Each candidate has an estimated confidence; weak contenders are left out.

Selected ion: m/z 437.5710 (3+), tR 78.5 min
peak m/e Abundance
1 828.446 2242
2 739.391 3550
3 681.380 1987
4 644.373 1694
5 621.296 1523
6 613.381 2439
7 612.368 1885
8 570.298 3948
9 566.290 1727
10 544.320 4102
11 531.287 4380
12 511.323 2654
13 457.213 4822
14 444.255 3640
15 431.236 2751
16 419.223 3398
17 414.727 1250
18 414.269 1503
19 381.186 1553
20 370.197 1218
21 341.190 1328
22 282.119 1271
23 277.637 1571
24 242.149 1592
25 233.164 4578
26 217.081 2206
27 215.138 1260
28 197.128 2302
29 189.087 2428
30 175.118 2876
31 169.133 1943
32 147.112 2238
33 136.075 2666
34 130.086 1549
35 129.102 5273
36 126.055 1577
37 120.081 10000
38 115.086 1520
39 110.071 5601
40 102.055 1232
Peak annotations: 175.118 is y1 +R; 431.236 is y4 +QAG; 544.320 is y5 +I; 681.380 is y6 +H; 341.190 is y6²⁺; 828.446 is y7 +F; 414.727 is y7²⁺; 110.071 is Imm-H; 120.081 is Imm-F
Best candidate: QSAPVFHIQAGR
Match confidence: probable
Alternative assignments: none in contention
Theoretical neutral mass: 1309.6891 Da; Share of listed intensity explained: 30%; Backbone bonds with an ion: 5 of 11; From protein: Peptidoglycan binding protein CsiV (VC_1887, Q9KQW1); Protein positions: 119-130; Measured neutral mass: 1309.691 Da

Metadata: Sample origin: Vibrio cholerae O1 biovar El Tor str. N16961. Anti-FLAG co-immunoprecipitation from mid-log LB cultures; SP3 cleanup, reduction, alkylation, trypsin digestion; nanoLC on Acclaim PepMap C18 (50 cm) coupled to Q Exactive Plus; Proteome Discoverer SequestHT search. Sample conditions: material: cell lysate immunoprecipitate; genotype: wild type with SPA-tagged vcdP over-expression plasmid; treatment: anti-FLAG pull-down; medium: LB; time: mid-log phase. Proteins were proteolysed with trypsin. Mass spectrometer: Q Exactive Plus. Fragmentation method: HCD.